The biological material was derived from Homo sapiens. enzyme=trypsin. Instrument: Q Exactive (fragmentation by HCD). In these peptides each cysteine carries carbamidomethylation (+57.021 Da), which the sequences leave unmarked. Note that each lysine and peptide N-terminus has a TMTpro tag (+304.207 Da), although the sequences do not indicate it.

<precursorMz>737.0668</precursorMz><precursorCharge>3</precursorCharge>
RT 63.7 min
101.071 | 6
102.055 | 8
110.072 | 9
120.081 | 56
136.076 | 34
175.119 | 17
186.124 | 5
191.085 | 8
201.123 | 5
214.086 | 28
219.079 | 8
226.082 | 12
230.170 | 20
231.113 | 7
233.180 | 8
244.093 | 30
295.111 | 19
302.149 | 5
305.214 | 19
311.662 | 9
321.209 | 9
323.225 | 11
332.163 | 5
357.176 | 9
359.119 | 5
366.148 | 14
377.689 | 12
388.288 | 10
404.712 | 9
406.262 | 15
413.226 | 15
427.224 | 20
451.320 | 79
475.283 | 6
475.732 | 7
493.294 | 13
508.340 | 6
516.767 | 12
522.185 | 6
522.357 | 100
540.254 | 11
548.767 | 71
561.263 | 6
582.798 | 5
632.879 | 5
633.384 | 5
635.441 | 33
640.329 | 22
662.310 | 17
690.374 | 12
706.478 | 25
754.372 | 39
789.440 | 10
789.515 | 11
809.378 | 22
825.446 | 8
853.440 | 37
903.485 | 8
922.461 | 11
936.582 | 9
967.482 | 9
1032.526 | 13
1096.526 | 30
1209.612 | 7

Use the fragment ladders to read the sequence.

Taking the precursor at m/z 737.0668 with its charge of 3+, we get a neutral mass of 2208.179 Da.

y series read C-terminus first; origin at water plus a proton (19.018):
y1 451.320: +432.302 = K(+304.21)
y2 522.357: +71.037 = A
y3 635.441: +113.084 = L/I
y4 706.478: +71.037 = A
Step from the final y ion to the whole peptide (MH+): 1502.71 = unidentified residues

Beginning at a proton (1.007), read the b ions from the N-terminus:
b1 406.262: +405.255 = T with the terminal +304.21
b2 493.294: +87.032 = S
b3 640.329: +147.035 = M(+15.99)
b4 754.372: +114.043 = N
b5 853.440: +99.068 = V
b6 967.482: +114.042 = N
b7 1096.526: +129.044 = E
b8 1209.612: +113.086 = L/I

Joining the ladders at b 1209.612 and y 706.478: 294.10 = a gap consistent with F + M(+15.99), or M + Y

These singly charged ions give only part of the sequence: TSM[Oxidation]NVNEL{294.10}ALAK. L is written for L/I.

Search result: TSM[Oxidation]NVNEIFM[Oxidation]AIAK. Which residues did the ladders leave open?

294.10: FM[Oxidation], 294.104 by calculation
The peptide's calculated mass is 2208.178 Da.

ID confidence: confident, 99%
Peaks accounted for: [(522.357, "y(2)"), (451.320, "y(1)"), (120.081, "imm. F"), (754.372, "b(4)"), (853.440, "b(5)"), (635.441, "y(3)"), (244.093, "internal NE"), (1096.526, "b(7)"), (706.478, "y(4)"), (640.329, "b(3)"), (305.214, "tag ion"), (295.111, "internal FM[Oxidation]"), (406.262, "b(1)"), (366.148, "internal FM[Oxidation]A"), (493.294, "b(2)"), (1032.526, "b(7)-CH4SO"), (226.082, "internal NE-H2O"), (690.374, "b(4)-CH4SO"), (789.515, "y(5)-CH4SO"), (789.440, "b(5)-CH4SO"), (936.582, "y(6)-CH4SO"), (357.176, "internal NEI"), (967.482, "b(6)"), (102.055, "imm. E"), (825.446, "a(5)"), (903.485, "b(6)-CH4SO"), (219.079, "internal M[Oxidation]A"), (191.085, "internal M[Oxidation]A-CO"), (1209.612, "b(8)"), (475.283, "b(2)-H2O"), (332.163, "internal M[Oxidation]AI")]